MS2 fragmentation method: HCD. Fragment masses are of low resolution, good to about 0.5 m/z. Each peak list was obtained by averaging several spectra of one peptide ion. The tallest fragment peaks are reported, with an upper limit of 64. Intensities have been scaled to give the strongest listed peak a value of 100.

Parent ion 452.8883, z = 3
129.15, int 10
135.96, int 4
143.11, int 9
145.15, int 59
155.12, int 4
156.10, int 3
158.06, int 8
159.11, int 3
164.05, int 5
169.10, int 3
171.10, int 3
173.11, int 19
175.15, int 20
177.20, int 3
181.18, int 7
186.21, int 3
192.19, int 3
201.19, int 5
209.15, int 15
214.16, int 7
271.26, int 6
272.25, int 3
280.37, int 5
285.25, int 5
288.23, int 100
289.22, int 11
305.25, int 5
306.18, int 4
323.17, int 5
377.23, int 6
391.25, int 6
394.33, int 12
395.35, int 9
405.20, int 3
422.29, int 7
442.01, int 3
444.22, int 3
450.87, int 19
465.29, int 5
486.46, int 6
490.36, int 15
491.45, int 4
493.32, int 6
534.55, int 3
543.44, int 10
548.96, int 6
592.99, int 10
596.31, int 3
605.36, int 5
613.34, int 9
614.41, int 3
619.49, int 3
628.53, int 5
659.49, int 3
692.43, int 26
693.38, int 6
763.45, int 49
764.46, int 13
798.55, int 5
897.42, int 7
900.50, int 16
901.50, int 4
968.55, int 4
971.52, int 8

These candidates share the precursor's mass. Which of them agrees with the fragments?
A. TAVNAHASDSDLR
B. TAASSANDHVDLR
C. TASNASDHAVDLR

TAVNAHASDSDLR, candidate A.

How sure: very strong
Fragment annotation:
  145.15 a2
  155.12 b2-H2O
  173.11 b2
  175.15 y1
  271.26 y2-NH3
  288.23 y2
  450.87 y8++
  486.46 y9++
  490.36 y4
  491.45 y4 isotope
  543.44 y10++
  592.99 y11++
  605.36 y5
  628.53 y12++
  692.43 y6
  693.38 y6 isotope
  763.45 y7
  764.46 y7 isotope
  900.50 y8
  901.50 y8 isotope
  971.52 y9